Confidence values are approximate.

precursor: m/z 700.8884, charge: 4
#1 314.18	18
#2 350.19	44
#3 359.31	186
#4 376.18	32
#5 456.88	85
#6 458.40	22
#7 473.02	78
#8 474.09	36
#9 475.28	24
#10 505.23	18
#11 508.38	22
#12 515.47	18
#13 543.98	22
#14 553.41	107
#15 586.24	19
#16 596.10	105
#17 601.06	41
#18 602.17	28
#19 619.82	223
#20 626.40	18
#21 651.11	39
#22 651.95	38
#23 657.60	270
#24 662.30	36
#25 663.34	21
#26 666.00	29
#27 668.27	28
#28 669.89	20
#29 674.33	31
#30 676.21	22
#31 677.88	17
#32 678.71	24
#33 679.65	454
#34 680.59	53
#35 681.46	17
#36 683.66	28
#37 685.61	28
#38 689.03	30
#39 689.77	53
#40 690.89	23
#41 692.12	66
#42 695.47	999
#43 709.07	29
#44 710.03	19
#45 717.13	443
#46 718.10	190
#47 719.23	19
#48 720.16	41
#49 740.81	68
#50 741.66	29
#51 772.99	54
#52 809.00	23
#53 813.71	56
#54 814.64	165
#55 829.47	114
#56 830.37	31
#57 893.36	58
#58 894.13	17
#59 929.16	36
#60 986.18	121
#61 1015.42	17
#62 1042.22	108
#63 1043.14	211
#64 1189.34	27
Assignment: (tmt)-K(tmt)AGTQELDDQIQANLPDEK(tmt)
Estimated probability: 0.99
Matched intensity: 26%
Protein: Calpain-1 catalytic subunit (Capn1, O35350)
Precursor neutral mass: 2799.524 Da
Stretches of unproven order: K1-D9, Q12-N14, P16-E18
Peak assignments:
#1 314.18	18 "?"
#2 350.19	44 "?"
#3 359.31	186 "y4++ or y1-NH3"
#4 376.18	32 "y1"
#5 456.88	85 "?"
#6 458.40	22 "?"
#7 473.02	78 "?"
#8 474.09	36 "?"
#9 475.28	24 "?"
#10 505.23	18 "?"
#11 508.38	22 "?"
#12 515.47	18 "?"
#13 543.98	22 "?"
#14 553.41	107 "?"
#15 586.24	19 "?"
#16 596.10	105 "?"
#17 601.06	41 "?"
#18 602.17	28 "?"
#19 619.82	223 "y9-H2O++"
#20 626.40	18 "?"
#21 651.11	39 "?"
#22 651.95	38 "?"
#23 657.60	270 "?"
#24 662.30	36 "?"
#25 663.34	21 "?"
#26 666.00	29 "?"
#27 668.27	28 "?"
#28 669.89	20 "?"
#29 674.33	31 "?"
#30 676.21	22 "?"
#31 677.88	17 "?"
#32 678.71	24 "?"
#33 679.65	454 "?"
#34 680.59	53 "?"
#35 681.46	17 "?"
#36 683.66	28 "?"
#37 685.61	28 "?"
#38 689.03	30 "?"
#39 689.77	53 "?"
#40 690.89	23 "?"
#41 692.12	66 "?"
#42 695.47	999 "?"
#43 709.07	29 "b9++"
#44 710.03	19 "?"
#45 717.13	443 "y4"
#46 718.10	190 "y4 isotope"
#47 719.23	19 "?"
#48 720.16	41 "?"
#49 740.81	68 "?"
#50 741.66	29 "?"
#51 772.99	54 "b10++"
#52 809.00	23 "?"
#53 813.71	56 "?"
#54 814.64	165 "?"
#55 829.47	114 "b11++"
#56 830.37	31 "?"
#57 893.36	58 "?"
#58 894.13	17 "?"
#59 929.16	36 "?"
#60 986.18	121 "b14++"
#61 1015.42	17 "?"
#62 1042.22	108 "?"
#63 1043.14	211 "?"
#64 1189.34	27 "?"

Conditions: The sample comes from Mus musculus. Enzyme used for proteolysis: trypsin. Which fragmentation method? CID. The fragment scans are low resolution (about ±0.5 m/z).